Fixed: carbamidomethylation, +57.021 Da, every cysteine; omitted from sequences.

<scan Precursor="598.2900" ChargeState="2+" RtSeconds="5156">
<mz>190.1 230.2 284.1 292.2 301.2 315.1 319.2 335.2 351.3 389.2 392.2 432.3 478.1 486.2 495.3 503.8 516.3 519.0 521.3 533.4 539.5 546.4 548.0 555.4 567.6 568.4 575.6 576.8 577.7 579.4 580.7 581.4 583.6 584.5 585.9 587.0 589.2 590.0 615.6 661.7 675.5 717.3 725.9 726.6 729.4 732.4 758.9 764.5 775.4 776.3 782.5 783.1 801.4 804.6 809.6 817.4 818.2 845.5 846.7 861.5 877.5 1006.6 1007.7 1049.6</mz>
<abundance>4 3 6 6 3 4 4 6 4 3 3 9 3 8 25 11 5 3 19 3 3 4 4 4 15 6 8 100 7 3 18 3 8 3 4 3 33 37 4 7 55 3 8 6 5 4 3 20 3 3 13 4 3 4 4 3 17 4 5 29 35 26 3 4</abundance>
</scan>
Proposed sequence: [+43.0058]-YQGEPNLGFK, good, 90%
Modified residues: carbamylation on the N-terminus
Elemental formula: C54H78N14O17
Monoisotopic mass: 1194.5669 Da
Precursor mass error: -1.2 ppm
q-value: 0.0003
Protein: 6-phospho-5-dehydro-2-deoxy-D-gluconate aldolase (iolJ, P42420)
Protein positions: 183-192
Species: Bacillus subtilis
Assigned peaks:
ion	m/z
y3	351.3
y6	675.5
y7	804.6
y8	861.5
y9++	495.3
b2	335.2
b3	392.2
b4	521.3
b6	732.4
b7	845.5
b9	1049.6
y9-H2O++	486.2
p-H2O++	589.2

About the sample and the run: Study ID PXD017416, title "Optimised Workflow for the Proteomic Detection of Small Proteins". Sample source (organism): Bacillus subtilis subsp. subtilis str. 168. Conditions of this sample: strain: 168 trp+; material: cells; extract: Lys-C digest; method: LTQ Orbitrap Elite, CID. The method of fragmentation was CID. Fragment masses are of low resolution, good to about 0.5 m/z.